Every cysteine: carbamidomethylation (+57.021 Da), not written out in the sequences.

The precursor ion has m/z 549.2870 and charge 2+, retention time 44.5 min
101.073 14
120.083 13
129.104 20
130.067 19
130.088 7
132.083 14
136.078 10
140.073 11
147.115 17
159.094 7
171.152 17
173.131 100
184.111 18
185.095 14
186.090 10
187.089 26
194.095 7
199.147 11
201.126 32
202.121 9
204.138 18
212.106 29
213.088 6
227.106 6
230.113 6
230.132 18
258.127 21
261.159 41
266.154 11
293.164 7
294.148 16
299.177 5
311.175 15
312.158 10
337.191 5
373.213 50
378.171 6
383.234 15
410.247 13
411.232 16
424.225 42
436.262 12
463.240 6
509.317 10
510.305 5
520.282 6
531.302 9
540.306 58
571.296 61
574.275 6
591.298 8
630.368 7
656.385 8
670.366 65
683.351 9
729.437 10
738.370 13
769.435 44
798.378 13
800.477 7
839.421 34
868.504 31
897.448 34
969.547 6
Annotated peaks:
y1 +K 147.115
y3 +PE 373.213
y4 +F 520.282
y5 +Y 683.351
y6 +D 798.378
y7 +V 897.448
b2 +TV 201.126
y1-H2O 129.104
y1-NH3 130.088
a2 173.131
int. VDY 378.171
imm(F) 120.083
imm(Y) 136.078
Possible sequences:
- TVVDYFPEK | 99%
Mods: none; Elemental formula: C52H76N10O16; Monoisotopic mass: 1096.5441 Da; Precursor mass error: +14.0 ppm; Explained intensity: 27%; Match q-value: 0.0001; Protein match: tRNA (Adenine(22)-N(1))-methyltransferase (trmK, A0A1D2KNF6); Location: 12-20; Measured neutral mass: 1096.559 Da; Order not fixed by the main ion series: T1-V2, P7-E8
Probable second peptide in the scan: QTVVVFYGGK, 2+, precursor 549.31. Ions: y2 204.138, y3 261.159, y4 424.225, y5 571.296, y6 670.366, y7 769.435, y8 868.504

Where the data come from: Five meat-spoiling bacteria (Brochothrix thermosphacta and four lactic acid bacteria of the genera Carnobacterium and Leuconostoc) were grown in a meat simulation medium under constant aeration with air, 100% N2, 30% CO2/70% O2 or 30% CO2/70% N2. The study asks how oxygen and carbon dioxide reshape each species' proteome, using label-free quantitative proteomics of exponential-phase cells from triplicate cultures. Sample conditions: material: bacterial cells; medium: meat simulation medium; time: exponential growth phase. Protease used: trypsin. Spectra from Q Exactive HF-X, fragmentation method HCD.